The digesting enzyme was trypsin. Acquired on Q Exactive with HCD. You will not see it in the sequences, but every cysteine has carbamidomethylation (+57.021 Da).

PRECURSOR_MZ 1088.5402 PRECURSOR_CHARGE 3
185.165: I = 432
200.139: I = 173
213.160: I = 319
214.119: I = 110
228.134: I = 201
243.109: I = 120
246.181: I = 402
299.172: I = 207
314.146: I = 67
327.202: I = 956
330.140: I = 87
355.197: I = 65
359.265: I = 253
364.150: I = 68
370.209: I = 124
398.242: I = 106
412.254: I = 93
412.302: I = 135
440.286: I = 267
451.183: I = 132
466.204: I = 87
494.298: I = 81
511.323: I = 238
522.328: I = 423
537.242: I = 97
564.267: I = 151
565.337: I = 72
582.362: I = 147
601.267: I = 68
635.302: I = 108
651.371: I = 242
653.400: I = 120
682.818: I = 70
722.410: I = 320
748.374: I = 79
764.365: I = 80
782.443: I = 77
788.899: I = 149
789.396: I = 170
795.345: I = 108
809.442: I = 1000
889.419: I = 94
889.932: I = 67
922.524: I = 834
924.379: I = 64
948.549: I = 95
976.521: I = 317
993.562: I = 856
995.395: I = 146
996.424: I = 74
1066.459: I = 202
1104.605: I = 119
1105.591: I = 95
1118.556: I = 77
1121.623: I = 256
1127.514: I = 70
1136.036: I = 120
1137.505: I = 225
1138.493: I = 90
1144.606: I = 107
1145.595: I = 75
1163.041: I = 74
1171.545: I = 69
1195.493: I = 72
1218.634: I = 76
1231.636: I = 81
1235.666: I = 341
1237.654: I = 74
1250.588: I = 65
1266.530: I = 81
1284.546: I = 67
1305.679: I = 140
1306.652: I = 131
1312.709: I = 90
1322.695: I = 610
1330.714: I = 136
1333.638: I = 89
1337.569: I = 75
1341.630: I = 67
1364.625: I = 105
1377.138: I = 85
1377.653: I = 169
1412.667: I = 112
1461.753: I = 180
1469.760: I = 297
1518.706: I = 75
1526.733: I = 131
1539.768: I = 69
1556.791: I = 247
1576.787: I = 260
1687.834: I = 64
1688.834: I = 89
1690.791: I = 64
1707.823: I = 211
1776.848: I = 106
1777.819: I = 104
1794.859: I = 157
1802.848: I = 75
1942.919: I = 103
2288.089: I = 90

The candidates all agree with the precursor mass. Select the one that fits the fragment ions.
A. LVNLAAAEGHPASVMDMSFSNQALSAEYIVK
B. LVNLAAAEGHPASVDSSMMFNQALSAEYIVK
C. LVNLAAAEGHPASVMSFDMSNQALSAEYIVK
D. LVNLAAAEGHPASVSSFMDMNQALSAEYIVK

Option A: LVNLAAAEGHPASVMDMSFSNQALSAEYIVK. Compare the matched b and y ions: 37 for A, 27 for B, 30 for C and 27 for D.

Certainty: high, 99%
Assigned peaks: 185.165 a2; 200.139 NL-CO internal; 213.160 b2; 214.119 VN internal; 228.134 NL internal; 243.109 NQ internal; 246.181 y2; 299.172 NLA internal; 314.146 NQA internal; 327.202 b3; 330.140 SNQ internal; 355.197 PASV internal; 359.265 y3; 364.150 AEY internal; 370.209 NLAA internal; 398.242 VNLA internal; 440.286 b4; 451.183 SAEY internal; 494.298 b5-NH3; 511.323 b5; 522.328 y4; 565.337 b6-NH3; 582.362 b6; 601.267 PASVMD internal; 651.371 y5; 653.400 b7; 722.410 y6; 782.443 b8; 788.899 b16++; 789.396 b16++ 13C; 809.442 y7; 889.419 b18-NH3++; 922.524 y8; 976.521 b10; 993.562 y9; 1104.605 y10-NH3; 1121.623 y10; 1127.514 b22-NH3++; 1136.036 b22++; 1144.606 b12; 1163.041 b23-NH3++; 1171.545 b23++; 1218.634 y11-NH3; 1231.636 b13; 1235.666 y11; 1305.679 y12-NH3; 1312.709 b14-H2O; 1322.695 y12; 1330.714 b14; 1341.630 y25++; 1377.138 y26++; 1412.667 y27++; 1461.753 b15; 1469.760 y13; 1539.768 y14-NH3; 1556.791 y14; 1576.787 b16; 1687.834 y15; 1688.834 y15 13C; 1690.791 b17-NH3; 1707.823 b17; 1776.848 b18-H2O; 1777.819 b18-NH3; 1794.859 b18; 1802.848 y16; 2288.089 y21